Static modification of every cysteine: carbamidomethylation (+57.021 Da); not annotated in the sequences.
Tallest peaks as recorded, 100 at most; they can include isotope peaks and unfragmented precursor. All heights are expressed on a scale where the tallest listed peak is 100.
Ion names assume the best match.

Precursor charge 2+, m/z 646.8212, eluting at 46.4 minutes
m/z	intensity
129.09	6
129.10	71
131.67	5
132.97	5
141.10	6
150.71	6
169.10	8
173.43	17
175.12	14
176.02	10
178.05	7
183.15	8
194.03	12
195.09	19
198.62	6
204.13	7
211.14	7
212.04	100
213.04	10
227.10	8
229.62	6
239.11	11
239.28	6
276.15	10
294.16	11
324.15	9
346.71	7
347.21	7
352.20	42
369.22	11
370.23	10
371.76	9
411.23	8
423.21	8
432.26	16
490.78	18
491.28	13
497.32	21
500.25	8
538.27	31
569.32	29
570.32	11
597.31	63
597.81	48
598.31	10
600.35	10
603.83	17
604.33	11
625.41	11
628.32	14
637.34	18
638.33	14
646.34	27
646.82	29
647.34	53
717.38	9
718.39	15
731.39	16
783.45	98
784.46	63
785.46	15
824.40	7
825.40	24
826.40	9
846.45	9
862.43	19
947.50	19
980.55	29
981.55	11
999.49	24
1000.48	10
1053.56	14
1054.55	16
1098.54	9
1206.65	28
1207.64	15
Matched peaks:
precursor^2+ 646.82
y9 999.49
b2 195.09
y8 862.43
y7 731.39
y1 175.12
b3 294.16
b3-H2O 276.15
y6 600.35
y10 1098.54
y8-NH3^2+ 423.21
y9^2+ 500.25
Peptide call: HGVHMMVATPGR - 90%
Mods: none | Elemental formula: C54H89N19O14S2 | Calculated mass: 1291.6278 Da | Precursor mass error: +0.1 ppm | Intensity explained: 13% | Bond coverage: 6 of 11 | Source protein: Probable ATP-dependent RNA helicase DDX41 (DDX41, Q9UJV9) | Location: 312-323

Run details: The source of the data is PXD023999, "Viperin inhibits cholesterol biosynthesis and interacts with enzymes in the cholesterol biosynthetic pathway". The sample was sourced from Homo sapiens. Conditions of this sample: strain: HEK293T; material: cells; genotype: 3x-FLAG-viperin overexpression; treatment: anti-FLAG pull-down; extract: anti-FLAG immunoprecipitation. The sample was digested using trypsin. These are HCD spectra acquired on Orbitrap Fusion.